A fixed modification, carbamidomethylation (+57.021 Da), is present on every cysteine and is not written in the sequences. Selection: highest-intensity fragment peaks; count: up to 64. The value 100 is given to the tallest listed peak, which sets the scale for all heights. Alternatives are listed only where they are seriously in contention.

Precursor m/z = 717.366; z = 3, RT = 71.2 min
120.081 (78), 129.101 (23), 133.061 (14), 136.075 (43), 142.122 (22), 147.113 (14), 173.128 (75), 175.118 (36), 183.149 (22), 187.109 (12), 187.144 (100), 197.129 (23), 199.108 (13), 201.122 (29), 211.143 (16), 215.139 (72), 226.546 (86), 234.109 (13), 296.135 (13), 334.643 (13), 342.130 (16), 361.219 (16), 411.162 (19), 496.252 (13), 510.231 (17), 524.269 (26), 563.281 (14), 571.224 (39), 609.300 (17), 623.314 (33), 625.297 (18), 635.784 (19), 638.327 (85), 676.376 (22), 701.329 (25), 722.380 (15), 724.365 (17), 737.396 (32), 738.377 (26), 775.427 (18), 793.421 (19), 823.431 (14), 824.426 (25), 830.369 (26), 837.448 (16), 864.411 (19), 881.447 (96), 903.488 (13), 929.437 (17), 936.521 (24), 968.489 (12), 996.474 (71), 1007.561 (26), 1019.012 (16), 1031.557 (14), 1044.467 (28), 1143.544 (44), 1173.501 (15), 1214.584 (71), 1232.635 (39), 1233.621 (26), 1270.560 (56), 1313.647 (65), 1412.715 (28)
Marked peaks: 175.118 [y1 +R]; 361.219 [y3 +SV]; 638.327 [y5 +NY]; 737.396 [y6 +V]; 824.426 [y7 +S]; 881.447 [y8 +G]; 996.474 [y9 +D]; 1143.544 [y10 +F]; 1214.584 [y11 +A]; 1313.647 [y12 +V]; 1412.715 [y13 +V]; 968.489 [y18²⁺]; 1019.012 [y19²⁺ +T]; 215.139 [b2 +IT]; 738.377 [b7]; 837.448 [b8 +V]; 936.521 [b9 +V]; 1007.561 [b10 +A]; 864.411 [y8-NH3]; 197.129 [b2-H2O]; 187.144 [a2]; 187.109 [internal-SV]; 296.135 [internal-TGH]; 411.162 [internal-DTGH]; 120.081 [imm. F]; 136.075 [imm. Y]
Candidates: {"ITIDTGHVVAFDGSVNYSVR": 0.99}
Modifications: none; Theoretical neutral mass: 2149.0804 Da; Backbone bonds with an ion: 13 of 19; Source protein: TIGR00266 family protein (Ferpe_1439, H9UDB7); Location: 155-174; Species: Fervidobacterium pennivorans; Precursor neutral mass: 2149.076 Da

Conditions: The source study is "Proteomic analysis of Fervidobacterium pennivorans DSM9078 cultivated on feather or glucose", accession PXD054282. The sample is from Fervidobacterium pennivorans DSM 9078. Recorded for this sample: strain: DSM 9078; genome: CP003260. The peptides come from proteins digested with trypsin. What were the spectra measured on? Orbitrap Exploris 480.